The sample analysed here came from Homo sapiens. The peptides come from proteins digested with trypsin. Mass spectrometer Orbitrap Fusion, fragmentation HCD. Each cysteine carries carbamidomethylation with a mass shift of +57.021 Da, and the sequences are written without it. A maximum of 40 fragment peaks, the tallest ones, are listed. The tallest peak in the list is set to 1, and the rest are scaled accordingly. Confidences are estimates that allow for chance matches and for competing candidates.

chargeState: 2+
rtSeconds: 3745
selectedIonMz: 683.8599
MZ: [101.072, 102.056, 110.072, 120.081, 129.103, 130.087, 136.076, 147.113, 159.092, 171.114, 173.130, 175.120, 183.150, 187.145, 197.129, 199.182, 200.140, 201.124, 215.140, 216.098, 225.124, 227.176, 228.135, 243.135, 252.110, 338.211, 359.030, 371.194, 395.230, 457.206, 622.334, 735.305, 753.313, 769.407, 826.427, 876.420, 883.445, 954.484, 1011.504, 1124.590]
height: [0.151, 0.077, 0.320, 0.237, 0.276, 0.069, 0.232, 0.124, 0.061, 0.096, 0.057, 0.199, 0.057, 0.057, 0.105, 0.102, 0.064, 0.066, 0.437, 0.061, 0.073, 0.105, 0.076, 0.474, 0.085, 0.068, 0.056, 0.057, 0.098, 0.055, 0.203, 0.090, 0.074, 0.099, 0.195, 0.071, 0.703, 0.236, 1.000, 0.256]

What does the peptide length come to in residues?
13 residues.

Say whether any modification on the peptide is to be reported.
No modification to report.

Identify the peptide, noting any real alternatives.
1) ELIGAGGFGQVYR (prob. 0.99)

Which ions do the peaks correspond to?
101.072 = Q immonium, 102.056 = a1, 120.081 = F immonium, 136.076 = Y immonium, 171.114 = internal IG, 175.120 = y1, 199.182 = internal LI-CO, 200.140 = internal QV-CO, 215.140 = a2, 225.124 = b2-H2O, 227.176 = internal LI, 228.135 = internal QV, 243.135 = b2, 338.211 = b3-H2O, 395.230 = b4-H2O, 622.334 = y5, 769.407 = y6, 826.427 = y7, 883.445 = y8, 954.484 = y9, 1011.504 = y10, 1124.590 = y11